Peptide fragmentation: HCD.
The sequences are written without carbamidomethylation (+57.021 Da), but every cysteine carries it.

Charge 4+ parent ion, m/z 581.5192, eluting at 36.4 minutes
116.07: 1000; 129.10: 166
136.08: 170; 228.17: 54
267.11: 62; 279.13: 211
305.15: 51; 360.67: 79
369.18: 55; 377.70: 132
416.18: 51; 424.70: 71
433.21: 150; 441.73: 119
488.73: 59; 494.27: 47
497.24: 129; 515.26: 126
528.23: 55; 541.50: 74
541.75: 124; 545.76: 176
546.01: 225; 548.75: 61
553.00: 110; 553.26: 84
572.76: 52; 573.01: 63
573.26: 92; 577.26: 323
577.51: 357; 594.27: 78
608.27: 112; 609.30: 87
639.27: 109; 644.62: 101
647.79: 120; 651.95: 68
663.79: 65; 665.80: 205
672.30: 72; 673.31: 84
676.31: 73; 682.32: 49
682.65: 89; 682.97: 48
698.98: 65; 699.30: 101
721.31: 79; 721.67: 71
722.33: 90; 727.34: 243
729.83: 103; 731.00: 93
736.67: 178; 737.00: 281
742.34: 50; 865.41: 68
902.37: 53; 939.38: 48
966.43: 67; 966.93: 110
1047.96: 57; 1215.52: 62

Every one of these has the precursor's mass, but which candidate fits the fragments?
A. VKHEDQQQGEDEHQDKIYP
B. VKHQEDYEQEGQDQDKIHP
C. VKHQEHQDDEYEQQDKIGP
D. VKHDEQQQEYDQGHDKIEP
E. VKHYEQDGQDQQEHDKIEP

Result: A, VKHEDQQQGEDEHQDKIYP.

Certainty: 99%
What each peak is:
- y1 +P, 116.07
- y2 +Y, 279.13
- y8^2, 515.26
- y9^2 +D, 572.76
- y11^2 +GE, 665.80
- y12^2 +Q, 729.83
- y17^3, 699.30
- b2 +VK, 228.17
- b4 +HE, 494.27
- b5 +D, 609.30
- b5^2, 305.15
- b6^2 +Q, 369.18
- b7 +Q, 865.41
- b7^2, 433.21
- b8^2 +Q, 497.24
- b11^2 +GED, 647.79
- b15^2, 902.37
- b16^2 +K, 966.43
- b16^3, 644.62
- b17^3 +I, 682.32
- b18^3 +Y, 736.67
- y7-H2O^2, 441.73
- y12-NH3^2, 721.31
- b6-NH3^2, 360.67
- b7-NH3^2, 424.70
- b8-NH3^2, 488.73
- b11-NH3^2, 639.27
- precursor-NH3^4, 577.26
- int HE, 267.11
- imm(Y), 136.08
- precursor-NH3^4+i, 577.51
- b17^3+i, 682.65
- b18^3+i, 737.00
- b16^2+i, 966.93